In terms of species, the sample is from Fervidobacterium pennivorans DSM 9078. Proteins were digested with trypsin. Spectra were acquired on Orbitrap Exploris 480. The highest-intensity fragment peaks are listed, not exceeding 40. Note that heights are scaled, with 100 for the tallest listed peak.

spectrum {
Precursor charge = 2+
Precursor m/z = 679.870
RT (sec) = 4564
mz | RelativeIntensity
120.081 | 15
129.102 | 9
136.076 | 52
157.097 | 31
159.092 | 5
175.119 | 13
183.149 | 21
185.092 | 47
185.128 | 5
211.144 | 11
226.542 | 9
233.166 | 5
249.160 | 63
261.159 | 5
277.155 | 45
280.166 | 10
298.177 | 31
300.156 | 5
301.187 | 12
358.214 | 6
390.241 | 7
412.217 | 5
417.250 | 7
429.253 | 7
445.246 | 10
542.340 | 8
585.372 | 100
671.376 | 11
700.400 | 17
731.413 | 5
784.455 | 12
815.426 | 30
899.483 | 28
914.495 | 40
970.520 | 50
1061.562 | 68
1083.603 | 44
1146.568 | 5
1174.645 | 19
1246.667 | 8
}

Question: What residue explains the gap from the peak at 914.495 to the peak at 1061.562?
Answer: Delta = 147.067; match: phenylalanine (F) (residue mass 147.068).

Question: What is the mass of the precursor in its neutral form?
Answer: 1357.725 Da [(m/z − 1.00728) × 2].

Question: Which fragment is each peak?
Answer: 175.119 y1 | 585.372 y5 | 700.400 y6 | 815.426 y7 | 914.495 y8 | 1061.562 y9 | 1174.645 y10 | 185.092 b2 | 298.177 b3 | 445.246 b4 | 280.166 b3-H2O | 157.097 a2 | 417.250 a4 | 183.149 int(PI-CO) | 211.144 int(PI) | 233.166 int(IF-CO) | 261.159 int(IF) | 358.214 int(PIF) | 120.081 F immonium

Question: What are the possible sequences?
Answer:
- SPIFVDDPSLIR 0.99

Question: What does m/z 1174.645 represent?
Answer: At m/z 1174.645 the ion is y10, which denotes the last 10 residues (IFVDDPSLIR), charge 1+.